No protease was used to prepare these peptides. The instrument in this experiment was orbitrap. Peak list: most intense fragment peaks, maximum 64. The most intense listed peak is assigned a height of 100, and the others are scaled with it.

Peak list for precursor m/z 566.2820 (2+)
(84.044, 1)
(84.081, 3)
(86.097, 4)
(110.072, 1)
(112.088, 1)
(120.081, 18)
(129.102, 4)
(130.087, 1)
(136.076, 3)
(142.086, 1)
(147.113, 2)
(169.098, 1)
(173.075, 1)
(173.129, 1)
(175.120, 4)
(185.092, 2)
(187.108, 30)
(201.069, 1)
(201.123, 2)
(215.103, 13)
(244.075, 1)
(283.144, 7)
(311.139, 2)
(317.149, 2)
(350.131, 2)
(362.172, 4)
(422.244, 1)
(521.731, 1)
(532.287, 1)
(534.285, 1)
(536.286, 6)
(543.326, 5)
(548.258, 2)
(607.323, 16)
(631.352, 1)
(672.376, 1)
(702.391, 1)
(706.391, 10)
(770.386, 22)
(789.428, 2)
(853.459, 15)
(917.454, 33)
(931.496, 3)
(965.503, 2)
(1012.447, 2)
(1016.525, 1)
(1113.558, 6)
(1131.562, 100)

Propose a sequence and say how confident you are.
DVFYANM(ox)KK
Confidence in the match: 99%

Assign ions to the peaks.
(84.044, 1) [unknown]
(84.081, 3) [K-NH3 immonium]
(86.097, 4) [unknown]
(110.072, 1) [unknown]
(112.088, 1) [unknown]
(120.081, 18) [F immonium]
(129.102, 4) [y1-H2O]
(130.087, 1) [y1-NH3]
(136.076, 3) [Y immonium]
(142.086, 1) [unknown]
(147.113, 2) [y1]
(169.098, 1) [unknown]
(173.075, 1) [unknown]
(173.129, 1) [unknown]
(175.120, 4) [unknown]
(185.092, 2) [unknown]
(187.108, 30) [a2]
(201.069, 1) [unknown]
(201.123, 2) [unknown]
(215.103, 13) [b2]
(244.075, 1) [unknown]
(283.144, 7) [internal FY-CO]
(311.139, 2) [internal FY]
(317.149, 2) [unknown]
(350.131, 2) [unknown]
(362.172, 4) [b3]
(422.244, 1) [y3]
(521.731, 1) [unknown]
(532.287, 1) [unknown]
(534.285, 1) [unknown]
(536.286, 6) [y4]
(543.326, 5) [y5-CH4SO]
(548.258, 2) [unknown]
(607.323, 16) [y5]
(631.352, 1) [unknown]
(672.376, 1) [unknown]
(702.391, 1) [unknown]
(706.391, 10) [y6-CH4SO]
(770.386, 22) [y6]
(789.428, 2) [unknown]
(853.459, 15) [y7-CH4SO]
(917.454, 33) [y7]
(931.496, 3) [unknown]
(965.503, 2) [unknown]
(1012.447, 2) [unknown]
(1016.525, 1) [y8]
(1113.558, 6) [unknown]
(1131.562, 100) [unknown]

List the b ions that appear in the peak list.
b2 and b3.